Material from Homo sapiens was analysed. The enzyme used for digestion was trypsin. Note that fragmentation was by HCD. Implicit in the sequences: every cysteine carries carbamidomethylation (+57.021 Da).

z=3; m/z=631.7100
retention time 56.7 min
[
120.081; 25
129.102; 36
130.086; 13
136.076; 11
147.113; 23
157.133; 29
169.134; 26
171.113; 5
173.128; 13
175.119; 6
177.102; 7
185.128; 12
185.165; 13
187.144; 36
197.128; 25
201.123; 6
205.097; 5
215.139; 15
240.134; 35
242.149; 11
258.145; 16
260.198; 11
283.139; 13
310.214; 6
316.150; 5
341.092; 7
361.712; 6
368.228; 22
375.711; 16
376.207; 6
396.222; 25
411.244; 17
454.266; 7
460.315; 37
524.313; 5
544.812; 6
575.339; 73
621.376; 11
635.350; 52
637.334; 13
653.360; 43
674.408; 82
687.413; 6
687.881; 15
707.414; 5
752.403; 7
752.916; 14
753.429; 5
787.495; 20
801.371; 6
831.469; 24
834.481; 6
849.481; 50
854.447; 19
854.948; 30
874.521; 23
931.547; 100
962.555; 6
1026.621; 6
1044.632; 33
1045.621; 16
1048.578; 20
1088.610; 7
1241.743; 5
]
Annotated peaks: {"147.11": "y1 +K", "260.20": "y2 +L", "460.32": "y4 +TV", "575.34": "y5 +N(deam)", "674.41": "y6 +V", "787.50": "y7 +L", "874.52": "y8 +S", "931.55": "y9 +G", "1044.63": "y10 +L", "258.15": "b2 +EK", "653.36": "b7", "375.71": "b8++ +P", "849.48": "b9 +V", "129.10": "y1-H2O", "130.09": "y1-NH3", "1026.62": "y10-H2O", "240.13": "b2-H2O", "635.35": "b7-H2O", "831.47": "b9-H2O", "1088.61": "b12-H2O", "544.81": "b12-H2O++", "169.13": "int(PV-CO)", "171.11": "int(GI)", "173.13": "int(SL-CO)", "197.13": "int(PV)", "201.12": "int(SL)", "283.14": "int(PAGG)", "310.21": "int(IPV)", "316.15": "int(VN(deam)T)", "396.22": "int(PAGGI)", "454.27": "int(PVLGS)"}
Candidates, best first:
- EKPAGGIPVLGSLVN(deam)TVLK (99%)
Precursor mass error: +5.2 ppm
Protein match: BPI fold-containing family B member 1 (BPIFB1, Q8TDL5)
Residues: 64-82
Stretches of unproven order: E1-K2, P3-I7, T16-V17